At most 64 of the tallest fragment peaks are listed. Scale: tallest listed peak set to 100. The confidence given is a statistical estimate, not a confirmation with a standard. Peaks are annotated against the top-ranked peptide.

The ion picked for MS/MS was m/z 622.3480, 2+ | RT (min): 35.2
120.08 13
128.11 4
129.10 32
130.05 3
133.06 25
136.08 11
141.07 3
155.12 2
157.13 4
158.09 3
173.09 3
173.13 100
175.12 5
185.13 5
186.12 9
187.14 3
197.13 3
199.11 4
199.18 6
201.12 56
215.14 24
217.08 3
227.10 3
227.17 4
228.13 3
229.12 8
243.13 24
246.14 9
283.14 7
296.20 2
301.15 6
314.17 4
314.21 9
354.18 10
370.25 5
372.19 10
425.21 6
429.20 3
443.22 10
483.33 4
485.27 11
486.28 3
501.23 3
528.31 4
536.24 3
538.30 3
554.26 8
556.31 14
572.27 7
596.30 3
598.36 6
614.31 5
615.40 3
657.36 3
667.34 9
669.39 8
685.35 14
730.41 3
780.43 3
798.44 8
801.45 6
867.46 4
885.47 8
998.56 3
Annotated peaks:
- y1 +N, 133.06
- y2 +L, 246.14
- y7, 730.41
- y8 +A, 801.45
- b2 +SI, 201.12
- b3 +L, 314.21
- b9, 885.47
- b10 +I, 998.56
- y2-H2O, 228.13
- y2-NH3, 229.12
- y6-NH3, 598.36
- b3-H2O, 296.20
- b9-H2O, 867.46
- a2, 173.13
- int(AI-CO), 157.13
- int(AI), 185.13
- int(GK), 186.12
- int(IL-CO), 199.18
- int(LE-CO), 215.14
- int(IL), 227.17
- int(LE), 243.13
- int(DGK), 301.15
- int(LEA), 314.17
- int(GKAI), 370.25
- int(ADGK), 372.19
- int(LEAD), 429.20
Candidate: SILEADGKAILN
Posterior probability: 99%
Monoisotopic mass: 1242.6820 Da
Precursor mass error: -0.4 ppm
Intensity explained: 59%
Bonds covered: 7 of 11
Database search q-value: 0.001
Cleavage: one end was not made by the enzyme
Stretches of unproven order: S1-I2, D6-A9

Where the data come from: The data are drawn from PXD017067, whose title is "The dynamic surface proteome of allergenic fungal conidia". Sample details: organism: Alternaria alternata; material: resting conidia. Proteolytic enzyme: trypsin. The measurements were made on Q Exactive.